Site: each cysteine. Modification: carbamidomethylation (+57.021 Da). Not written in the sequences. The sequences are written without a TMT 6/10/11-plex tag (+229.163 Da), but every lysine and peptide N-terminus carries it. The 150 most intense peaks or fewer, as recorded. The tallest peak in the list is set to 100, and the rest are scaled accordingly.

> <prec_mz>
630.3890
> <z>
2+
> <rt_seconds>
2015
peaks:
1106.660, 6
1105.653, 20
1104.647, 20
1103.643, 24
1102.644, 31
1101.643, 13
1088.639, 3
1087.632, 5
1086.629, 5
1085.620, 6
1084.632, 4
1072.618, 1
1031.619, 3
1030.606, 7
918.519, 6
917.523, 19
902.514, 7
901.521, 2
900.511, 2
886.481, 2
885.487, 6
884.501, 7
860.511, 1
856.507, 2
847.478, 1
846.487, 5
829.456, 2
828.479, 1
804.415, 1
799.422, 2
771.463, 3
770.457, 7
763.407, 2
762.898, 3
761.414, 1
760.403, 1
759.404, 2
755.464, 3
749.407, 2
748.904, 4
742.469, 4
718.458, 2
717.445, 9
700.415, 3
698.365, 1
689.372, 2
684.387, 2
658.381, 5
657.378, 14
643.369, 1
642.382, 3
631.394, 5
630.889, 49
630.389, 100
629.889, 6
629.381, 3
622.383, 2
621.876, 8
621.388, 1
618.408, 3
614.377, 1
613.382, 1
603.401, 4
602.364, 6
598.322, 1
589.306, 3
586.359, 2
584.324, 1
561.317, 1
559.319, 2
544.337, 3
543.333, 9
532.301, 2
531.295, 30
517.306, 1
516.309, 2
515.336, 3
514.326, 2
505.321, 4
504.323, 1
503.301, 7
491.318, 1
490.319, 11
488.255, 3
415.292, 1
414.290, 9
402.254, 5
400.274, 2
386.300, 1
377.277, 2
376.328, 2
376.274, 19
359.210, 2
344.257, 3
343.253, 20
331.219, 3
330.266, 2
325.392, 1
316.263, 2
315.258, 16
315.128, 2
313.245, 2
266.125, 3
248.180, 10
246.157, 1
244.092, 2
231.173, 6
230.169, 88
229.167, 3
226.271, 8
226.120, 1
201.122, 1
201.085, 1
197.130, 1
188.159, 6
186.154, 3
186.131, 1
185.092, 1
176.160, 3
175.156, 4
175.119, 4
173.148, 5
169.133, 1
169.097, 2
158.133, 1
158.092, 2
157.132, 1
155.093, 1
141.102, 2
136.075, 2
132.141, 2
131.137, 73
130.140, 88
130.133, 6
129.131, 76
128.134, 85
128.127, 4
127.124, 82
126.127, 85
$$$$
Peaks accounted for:
  376.274 y1
  490.319 y2
  603.401 y3
  717.445 y4
  846.487 y5
  917.523 y6
  343.253 b1
  414.290 b2
  543.333 b3
  657.378 b4
  770.457 b5
  884.501 b6
  700.415 y4-NH3
  828.479 y5-H2O
  829.456 y5-NH3
  315.258 a1
  386.300 a2
  515.336 a3
  629.381 a4
  742.469 a5
  856.507 a6
  621.388 parent-H2O++
  621.876 parent-NH3++
  630.389 parent++
  315.128 int(AEN)
  230.169 intact tag
  126.127 tag reporter
  127.124 tag reporter
  128.127 tag reporter
  128.134 tag reporter
  129.131 tag reporter
  130.133 tag reporter
  130.140 tag reporter
  131.137 tag reporter
  132.141 tag reporter isotope
  231.173 intact tag isotope
  316.263 a1 isotope
  344.257 b1 isotope
  377.277 y1 isotope
  415.292 b2 isotope
  544.337 b3 isotope
  622.383 parent-NH3++ isotope
  630.889 parent++ isotope
  631.394 parent++ 2nd isotope
  658.381 b4 isotope
  771.463 b5 isotope
  918.519 y6 isotope
Top candidate: LAENINK - secure, 99%
Modified residues: only the fixed ones; Theoretical neutral mass: 1258.7651 Da; Precursor mass error: -1.3 ppm; Explained intensity: 72%; Bonds covered: 6 of 6; From protein: Protein NPAT (NPAT, Q14207); Precursor neutral mass: 1258.763 Da; Residues whose order the peaks leave open: none

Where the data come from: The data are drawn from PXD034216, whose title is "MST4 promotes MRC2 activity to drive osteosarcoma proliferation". Biological source: Homo sapiens. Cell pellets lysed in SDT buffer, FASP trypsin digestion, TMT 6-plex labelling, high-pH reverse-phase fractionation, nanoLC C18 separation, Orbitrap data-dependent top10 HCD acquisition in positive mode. Recorded for this sample: strain: SaOS-2; material: osteosarcoma cells; tmt mix: MST4 overexpression and empty vector control, three replicates each. Proteolysis was carried out with trypsin. Mass spectrometer Orbitrap Fusion, fragmentation HCD.